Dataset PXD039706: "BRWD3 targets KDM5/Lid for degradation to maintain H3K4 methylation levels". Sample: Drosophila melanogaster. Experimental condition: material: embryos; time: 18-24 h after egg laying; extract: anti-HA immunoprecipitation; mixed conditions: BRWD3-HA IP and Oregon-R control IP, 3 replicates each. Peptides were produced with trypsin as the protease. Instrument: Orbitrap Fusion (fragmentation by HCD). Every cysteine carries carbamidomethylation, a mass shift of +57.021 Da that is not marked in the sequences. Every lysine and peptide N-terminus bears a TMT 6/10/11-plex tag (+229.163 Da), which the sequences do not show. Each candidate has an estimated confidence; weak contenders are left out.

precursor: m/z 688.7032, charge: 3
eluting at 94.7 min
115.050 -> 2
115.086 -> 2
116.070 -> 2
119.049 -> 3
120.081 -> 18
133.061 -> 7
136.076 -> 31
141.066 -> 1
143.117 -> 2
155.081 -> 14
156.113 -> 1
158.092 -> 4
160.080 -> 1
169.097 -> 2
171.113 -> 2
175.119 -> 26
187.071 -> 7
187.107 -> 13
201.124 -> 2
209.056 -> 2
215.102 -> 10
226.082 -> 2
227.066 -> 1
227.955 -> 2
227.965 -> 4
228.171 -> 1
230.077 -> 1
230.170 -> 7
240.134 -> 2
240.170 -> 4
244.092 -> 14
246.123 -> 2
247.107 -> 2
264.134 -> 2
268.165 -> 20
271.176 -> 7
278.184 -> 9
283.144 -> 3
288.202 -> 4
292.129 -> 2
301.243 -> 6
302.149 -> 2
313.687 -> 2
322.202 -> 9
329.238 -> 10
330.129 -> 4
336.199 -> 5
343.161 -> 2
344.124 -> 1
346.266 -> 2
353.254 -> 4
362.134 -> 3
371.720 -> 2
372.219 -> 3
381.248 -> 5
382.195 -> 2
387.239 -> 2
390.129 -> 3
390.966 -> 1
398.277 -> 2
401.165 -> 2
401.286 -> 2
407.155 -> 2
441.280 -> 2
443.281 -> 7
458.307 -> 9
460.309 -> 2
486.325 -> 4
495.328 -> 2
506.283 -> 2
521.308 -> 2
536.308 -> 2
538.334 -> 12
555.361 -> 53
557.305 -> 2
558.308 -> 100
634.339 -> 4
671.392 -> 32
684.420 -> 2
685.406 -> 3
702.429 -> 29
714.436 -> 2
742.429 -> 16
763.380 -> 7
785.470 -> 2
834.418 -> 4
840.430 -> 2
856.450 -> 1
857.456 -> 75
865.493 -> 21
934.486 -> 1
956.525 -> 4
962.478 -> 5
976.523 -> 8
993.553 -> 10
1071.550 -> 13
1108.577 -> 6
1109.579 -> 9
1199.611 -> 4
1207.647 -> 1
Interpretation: VNDIADVDQYFPGLLR
Confidence: 99%
Runners-up: none close
Mods: only the fixed ones | Molecular formula: C91[13C]4H147N22[15N]O28 | Calculated monoisotopic mass: 2063.0890 Da | Intensity explained: 82% | Bonds covered: 15 of 15 | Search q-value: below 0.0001 | Observed mass: 2063.088 Da
Interpreted peaks: y1 at 175.119; y2 at 288.202; y3 at 401.286; y4 at 458.307; y5 at 555.361; y5++ at 278.184; y6 at 702.429; y7 at 865.493; y8 at 993.553; y9 at 1108.577; y10 at 1207.647; b1 at 329.238; b2 at 443.281; b3 at 558.308; b4 at 671.392; b5 at 742.429; b6 at 857.456; b7 at 956.525; b8 at 1071.550; b9 at 1199.611; y1-NH3 at 158.092; y2-NH3 at 271.176; y4-NH3 at 441.280; y5-NH3 at 538.334; y6-NH3 at 685.406; y8-NH3 at 976.523; b6-NH3 at 840.430; a1 at 301.243; a5 at 714.436; int. GL-CO at 143.117; int. PG at 155.081; int. GL at 171.113; int. AD at 187.071; int. DV-CO at 187.107; int. DV at 215.102; int. ND at 230.077; int. DQ at 244.092; int. QY-CO at 264.134; int. PGL at 268.165; int. QY at 292.129; int. FPG at 302.149; int. DVD at 330.129; int. NDI at 343.161; int. PGLL at 381.248; int. ADVD at 401.165; int. DQY at 407.155; immonium F at 120.081; immonium Y at 136.076; cleaved tag at 230.170